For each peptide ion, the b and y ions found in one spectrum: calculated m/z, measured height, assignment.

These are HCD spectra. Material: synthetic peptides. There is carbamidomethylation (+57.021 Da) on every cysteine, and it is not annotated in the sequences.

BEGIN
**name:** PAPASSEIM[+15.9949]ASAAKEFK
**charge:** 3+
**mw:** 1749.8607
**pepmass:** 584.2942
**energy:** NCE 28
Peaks
m/z 147.113 (3) "y1"
m/z 169.097 (34) "b2"
m/z 294.181 (13) "y2"
m/z 337.187 (2) "b4"
m/z 390.716 (2) "y7(2+)"
m/z 423.224 (2) "y3"
m/z 424.219 (2) "b5"
m/z 499.752 (5) "y9(2+)"
m/z 551.319 (2) "y4"
m/z 556.294 (3) "y10(2+)"
m/z 622.356 (5) "y5"
m/z 640.294 (7) "b7"
m/z 664.332 (4) "y12(2+)"
m/z 664.829 (2) "b14(2+)"
m/z 693.393 (5) "y6"
m/z 707.848 (17) "y13(2+)"
m/z 729.351 (3) "b15(2+)"
m/z 743.366 (13) "y14(2+)"
m/z 753.378 (5) "b8"
m/z 780.425 (10) "y7"
m/z 791.893 (100) "y15(2+)"
m/z 827.411 (14) "y16(2+)"
m/z 851.462 (11) "y8"
m/z 998.498 (7) "y9"
m/z 1111.582 (3) "y10"
END

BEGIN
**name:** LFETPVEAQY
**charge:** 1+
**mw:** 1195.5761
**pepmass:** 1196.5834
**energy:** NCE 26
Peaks
m/z 261.160 (5) "b2"
m/z 310.140 (4) "y2"
m/z 390.202 (5) "b3"
m/z 491.250 (15) "b4"
m/z 510.219 (4) "y4"
m/z 588.303 (6) "b5"
m/z 609.288 (3) "y5"
m/z 687.371 (18) "b6"
m/z 706.341 (100) "y6"
m/z 807.388 (18) "y7"
m/z 816.414 (23) "b7"
m/z 887.451 (29) "b8"
m/z 936.431 (3) "y8"
m/z 1015.509 (22) "b9"
END

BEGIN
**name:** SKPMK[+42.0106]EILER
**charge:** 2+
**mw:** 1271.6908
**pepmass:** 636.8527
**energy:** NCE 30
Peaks
m/z 175.119 (4) "y1"
m/z 216.134 (12) "b2"
m/z 304.162 (1) "y2"
m/z 415.243 (1) "y6(2+)"
m/z 417.246 (2) "y3"
m/z 480.763 (2) "y7(2+)"
m/z 529.289 (100) "y8(2+)"
m/z 530.330 (3) "y4"
m/z 593.337 (4) "y9(2+)"
m/z 659.372 (5) "y5"
m/z 829.478 (10) "y6"
m/z 960.518 (7) "y7"
m/z 1057.571 (56) "y8"
END

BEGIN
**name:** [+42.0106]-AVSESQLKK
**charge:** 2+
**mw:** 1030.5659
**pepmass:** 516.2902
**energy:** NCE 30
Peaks
m/z 147.113 (16) "y1"
m/z 213.123 (36) "b2"
m/z 275.208 (13) "y2"
m/z 300.155 (12) "b3"
m/z 366.716 (2) "y6(2+)"
m/z 388.292 (4) "y3"
m/z 410.232 (40) "y7(2+)"
m/z 429.198 (4) "b4"
m/z 459.766 (68) "y8(2+)"
m/z 603.382 (36) "y5"
m/z 732.425 (38) "y6"
m/z 757.373 (4) "b7"
m/z 819.457 (100) "y7"
m/z 918.525 (12) "y8"
END

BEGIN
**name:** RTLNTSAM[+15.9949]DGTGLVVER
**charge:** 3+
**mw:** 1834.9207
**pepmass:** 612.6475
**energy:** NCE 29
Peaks
m/z 175.119 (18) "y1"
m/z 251.653 (2) "y4(2+)"
m/z 258.156 (2) "b2"
m/z 293.669 (3) "b5(2+)"
m/z 304.162 (18) "y2"
m/z 308.195 (1) "y5(2+)"
m/z 337.185 (5) "b6(2+)"
m/z 371.240 (11) "b3"
m/z 372.704 (6) "b7(2+)"
m/z 387.229 (2) "y7(2+)"
m/z 403.230 (53) "y3"
m/z 446.221 (10) "b8(2+)"
m/z 485.283 (26) "b4"
m/z 502.298 (71) "y4"
m/z 503.735 (5) "b9(2+)"
m/z 532.245 (5) "b10(2+)"
m/z 546.771 (12) "y10(2+)"
m/z 582.290 (3) "y11(2+)"
m/z 582.769 (11) "b11(2+)"
m/z 586.331 (30) "b5"
m/z 611.280 (7) "b12(2+)"
m/z 615.382 (27) "y5"
m/z 667.822 (3) "b13(2+)"
m/z 672.404 (98) "y6"
m/z 673.363 (51) "b6"
m/z 676.330 (2) "y13(2+)"
m/z 744.400 (100) "b7"
m/z 773.452 (34) "y7"
m/z 789.893 (2) "y15(2+)"
m/z 830.473 (37) "y8"
m/z 891.435 (16) "b8"
m/z 945.500 (53) "y9"
m/z 1006.462 (7) "b9"
m/z 1063.484 (6) "b10"
m/z 1092.535 (11) "y10"
m/z 1163.573 (4) "y11"
m/z 1164.531 (3) "b11"
m/z 1221.553 (9) "b12"
m/z 1334.637 (2) "b13"
END

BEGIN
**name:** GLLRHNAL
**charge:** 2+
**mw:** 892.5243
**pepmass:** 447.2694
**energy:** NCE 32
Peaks
m/z 132.102 (8) "y1"
m/z 171.113 (9) "b2"
m/z 203.139 (8) "y2"
m/z 284.197 (2) "b3"
m/z 289.182 (16) "b5(2+)"
m/z 317.182 (2) "y3"
m/z 346.204 (100) "b6(2+)"
m/z 362.217 (5) "y6(2+)"
m/z 381.722 (38) "b7(2+)"
m/z 418.759 (2) "y7(2+)"
m/z 440.298 (24) "b4"
m/z 454.241 (4) "y4"
m/z 577.357 (50) "b5"
m/z 610.342 (17) "y5"
m/z 691.400 (19) "b6"
m/z 723.426 (31) "y6"
m/z 762.437 (4) "b7"
END

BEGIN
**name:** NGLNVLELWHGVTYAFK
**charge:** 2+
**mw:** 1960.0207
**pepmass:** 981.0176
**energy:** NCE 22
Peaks
m/z 147.113 (19) "y1"
m/z 172.072 (9) "b2"
m/z 285.156 (29) "b3"
m/z 294.181 (44) "y2"
m/z 365.218 (31) "y3"
m/z 399.199 (26) "b4"
m/z 498.267 (48) "b5"
m/z 528.282 (24) "y4"
m/z 611.351 (26) "b6"
m/z 629.329 (41) "y5"
m/z 740.394 (34) "b7"
m/z 781.922 (15) "y13(2+)"
m/z 785.419 (89) "y7"
m/z 834.431 (30) "b15(2+)"
m/z 838.943 (47) "y14(2+)"
m/z 853.478 (37) "b8"
m/z 895.485 (13) "y15(2+)"
m/z 907.965 (18) "b16(2+)"
m/z 922.478 (100) "y8"
m/z 923.996 (17) "y16(2+)"
m/z 1039.557 (27) "b9"
m/z 1108.557 (94) "y9"
m/z 1176.616 (58) "b10"
m/z 1221.641 (62) "y10"
m/z 1332.706 (34) "b12"
m/z 1350.684 (58) "y11"
m/z 1433.754 (17) "b13"
m/z 1463.768 (76) "y12"
m/z 1562.837 (15) "y13"
m/z 1667.854 (28) "b15"
m/z 1676.880 (22) "y14"
m/z 1814.922 (12) "b16"
END

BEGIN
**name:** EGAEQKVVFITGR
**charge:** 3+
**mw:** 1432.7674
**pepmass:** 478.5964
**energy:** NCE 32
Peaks
m/z 175.119 (9) "y1"
m/z 187.071 (3) "b2"
m/z 223.640 (2) "y4(2+)"
m/z 232.140 (9) "y2"
m/z 258.108 (6) "b3"
m/z 297.174 (2) "y5(2+)"
m/z 333.188 (67) "y3"
m/z 446.272 (60) "y4"
m/z 460.290 (3) "y8(2+)"
m/z 515.210 (2) "b5"
m/z 593.341 (100) "y5"
m/z 624.359 (2) "y11(2+)"
m/z 643.305 (3) "b6"
m/z 652.870 (6) "y12(2+)"
m/z 692.409 (32) "y6"
m/z 742.373 (9) "b7"
m/z 791.477 (10) "y7"
m/z 841.441 (3) "b8"
m/z 919.572 (2) "y8"
m/z 988.510 (2) "b9"
END

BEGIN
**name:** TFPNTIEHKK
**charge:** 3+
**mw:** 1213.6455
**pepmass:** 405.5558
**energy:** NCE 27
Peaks
m/z 147.113 (9) "y1"
m/z 249.123 (14) "b2"
m/z 275.208 (4) "y2"
m/z 412.267 (7) "y3"
m/z 435.246 (6) "y7(2+)"
m/z 483.772 (100) "y8(2+)"
m/z 541.309 (7) "y4"
m/z 557.306 (5) "y9(2+)"
m/z 654.393 (6) "y5"
m/z 755.441 (14) "y6"
m/z 869.484 (14) "y7"
END

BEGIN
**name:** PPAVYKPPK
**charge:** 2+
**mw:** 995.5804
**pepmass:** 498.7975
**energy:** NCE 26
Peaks
m/z 147.113 (3) "y1"
m/z 195.113 (5) "b2"
m/z 244.166 (9) "y2"
m/z 266.150 (5) "b3"
m/z 341.218 (30) "y3"
m/z 365.218 (7) "b4"
m/z 366.226 (2) "y6(2+)"
m/z 377.218 (11) "b7(2+)"
m/z 401.745 (3) "y7(2+)"
m/z 425.745 (12) "b8(2+)"
m/z 450.271 (100) "y8(2+)"
m/z 469.313 (3) "y4"
m/z 528.282 (4) "b5"
m/z 632.377 (10) "y5"
m/z 656.377 (24) "b6"
m/z 731.445 (10) "y6"
m/z 753.429 (4) "b7"
m/z 802.482 (18) "y7"
m/z 899.535 (30) "y8"
END

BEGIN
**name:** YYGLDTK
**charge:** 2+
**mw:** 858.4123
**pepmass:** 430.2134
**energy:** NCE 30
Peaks
m/z 147.113 (31) "y1"
m/z 248.160 (71) "y2"
m/z 327.134 (5) "b2"
m/z 363.187 (21) "y3"
m/z 384.155 (5) "b3"
m/z 476.271 (5) "y4"
m/z 533.293 (100) "y5"
m/z 696.356 (55) "y6"
END

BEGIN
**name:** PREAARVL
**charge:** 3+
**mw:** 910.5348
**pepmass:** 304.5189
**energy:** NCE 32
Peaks
m/z 127.584 (6) "b2(2+)"
m/z 132.102 (26) "y1"
m/z 192.106 (17) "b3(2+)"
m/z 227.624 (9) "b4(2+)"
m/z 231.170 (16) "y2"
m/z 254.161 (100) "b2"
m/z 263.143 (5) "b5(2+)"
m/z 341.193 (68) "b6(2+)"
m/z 383.204 (33) "b3"
m/z 387.271 (39) "y3"
m/z 407.748 (54) "y7(2+)"
m/z 454.241 (21) "b4"
m/z 458.309 (89) "y4"
m/z 525.278 (27) "b5"
m/z 529.346 (36) "y5"
m/z 658.388 (13) "y6"
END